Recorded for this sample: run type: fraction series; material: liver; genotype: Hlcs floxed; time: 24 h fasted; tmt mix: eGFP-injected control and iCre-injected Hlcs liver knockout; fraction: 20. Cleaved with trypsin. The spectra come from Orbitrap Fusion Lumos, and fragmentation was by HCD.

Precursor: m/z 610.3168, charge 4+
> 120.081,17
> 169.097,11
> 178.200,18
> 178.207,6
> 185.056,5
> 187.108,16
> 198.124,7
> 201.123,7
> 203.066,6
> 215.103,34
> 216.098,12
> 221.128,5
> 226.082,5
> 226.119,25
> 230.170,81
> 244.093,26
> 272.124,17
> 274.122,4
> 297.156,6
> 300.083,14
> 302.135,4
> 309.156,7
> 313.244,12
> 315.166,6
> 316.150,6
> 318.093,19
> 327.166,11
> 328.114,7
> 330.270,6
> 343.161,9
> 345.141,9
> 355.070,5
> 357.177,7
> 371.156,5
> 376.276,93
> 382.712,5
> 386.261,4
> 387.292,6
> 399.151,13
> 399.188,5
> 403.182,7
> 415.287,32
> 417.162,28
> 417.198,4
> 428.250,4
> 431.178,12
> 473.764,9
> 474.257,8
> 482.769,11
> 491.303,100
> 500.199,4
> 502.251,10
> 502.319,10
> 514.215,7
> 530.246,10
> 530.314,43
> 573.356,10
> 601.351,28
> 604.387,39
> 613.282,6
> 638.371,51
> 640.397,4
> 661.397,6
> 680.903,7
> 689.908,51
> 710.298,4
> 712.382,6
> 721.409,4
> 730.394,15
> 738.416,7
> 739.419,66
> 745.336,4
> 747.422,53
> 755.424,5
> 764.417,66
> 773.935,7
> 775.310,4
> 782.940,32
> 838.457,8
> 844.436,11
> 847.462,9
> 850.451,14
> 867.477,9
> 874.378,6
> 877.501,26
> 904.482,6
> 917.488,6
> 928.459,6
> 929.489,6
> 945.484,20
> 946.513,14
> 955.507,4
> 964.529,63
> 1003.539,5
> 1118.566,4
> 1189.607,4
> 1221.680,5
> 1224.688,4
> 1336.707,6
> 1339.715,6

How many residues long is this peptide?
A total of 18 residues.

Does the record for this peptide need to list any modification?
Yes, the peptide carries a TMT 6/10/11-plex tag on K12 and a TMT 6/10/11-plex tag on K18.

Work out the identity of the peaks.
{"376.28": "y1", "491.30": "y2", "638.37": "y3", "739.42": "y4", "867.48": "y5", "964.53": "y6", "482.77": "y6++", "661.40": "y7++", "689.91": "y8++", "747.42": "y9++", "782.94": "y10++", "847.46": "y11++", "904.48": "y12++", "215.10": "b2", "302.14": "b3", "417.16": "b4", "530.25": "b5", "745.34": "b7", "874.38": "b8", "721.41": "y4-H2O", "850.45": "y5-NH3", "946.51": "y6-H2O", "473.76": "y6-H2O++", "474.26": "y6-NH3++", "680.90": "y8-H2O++", "738.42": "y9-H2O++", "773.94": "y10-H2O++", "838.46": "y11-H2O++", "399.15": "b4-H2O", "613.28": "b6-H2O", "187.11": "a2", "502.25": "a5", "185.06": "int DS-H2O", "198.12": "int PQ-CO", "203.07": "int DS", "216.10": "int TN", "226.08": "int NE-H2O", "226.12": "int PQ", "244.09": "int NE", "300.08": "int DSD-H2O", "309.16": "int PQT-H2O", "316.15": "int SDI", "318.09": "int DSD", "327.17": "int PQT", "345.14": "int TNE", "387.29": "int GK[+229.1629]-CO", "415.29": "int GK[+229.1629]", "417.20": "int SDIT", "431.18": "int DSDI", "530.31": "int DGK[+229.1629]", "601.35": "int ADGK[+229.1629]", "640.40": "int GK[+229.1629]PQ", "120.08": "Imm-F", "230.17": "cleaved tag"}

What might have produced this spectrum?
1) VDSDITNEADGK[+229.1629]PQTFDK[+229.1629] - almost certain

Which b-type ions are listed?
b2, b3, b4, b5, b7 and b8.